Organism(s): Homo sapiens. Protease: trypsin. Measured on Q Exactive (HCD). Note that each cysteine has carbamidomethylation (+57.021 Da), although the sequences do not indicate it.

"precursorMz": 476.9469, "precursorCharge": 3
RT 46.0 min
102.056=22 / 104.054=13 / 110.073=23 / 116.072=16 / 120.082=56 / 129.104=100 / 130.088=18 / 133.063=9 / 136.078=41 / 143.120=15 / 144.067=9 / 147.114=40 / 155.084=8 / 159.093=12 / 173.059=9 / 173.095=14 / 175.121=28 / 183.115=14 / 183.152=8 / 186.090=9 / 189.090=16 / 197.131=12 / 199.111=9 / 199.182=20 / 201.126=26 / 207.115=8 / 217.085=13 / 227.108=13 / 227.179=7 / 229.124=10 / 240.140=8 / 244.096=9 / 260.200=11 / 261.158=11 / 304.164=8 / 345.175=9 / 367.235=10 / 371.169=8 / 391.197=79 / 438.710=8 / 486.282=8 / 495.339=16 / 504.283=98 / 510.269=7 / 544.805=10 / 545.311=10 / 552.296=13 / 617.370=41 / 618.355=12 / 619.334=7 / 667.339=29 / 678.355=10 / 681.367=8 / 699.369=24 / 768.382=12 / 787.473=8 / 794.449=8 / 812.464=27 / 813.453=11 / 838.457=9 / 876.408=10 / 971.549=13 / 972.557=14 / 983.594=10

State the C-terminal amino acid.
Arginine (R).

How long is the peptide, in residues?
Residues: 13.

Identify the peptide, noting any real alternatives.
DTTKPVGLLLSER [0.99]

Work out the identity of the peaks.
175.12 → y1
304.16 → y2
391.20 → y3
504.28 → y4
617.37 → y5
787.47 → y7
983.59 → y9
217.09 → b2
699.37 → b7
812.46 → b8
681.37 → b7-H2O
794.45 → b8-H2O
619.33 → b12-NH3²⁺
189.09 → a2
367.24 → PVGL internal
102.06 → immonium E

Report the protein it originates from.
BRCA2 and CDKN1A-interacting protein (BCCIP, Q9P287), residues 171 to 183.

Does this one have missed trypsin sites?
There are none.

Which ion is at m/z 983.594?
Peak at m/z 983.594, assigned y9: the last 9 residues (PVGLLLSER), charge 1+.

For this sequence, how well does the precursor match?
By calculation the m/z is 476.9401, which means an error of +14.3 ppm.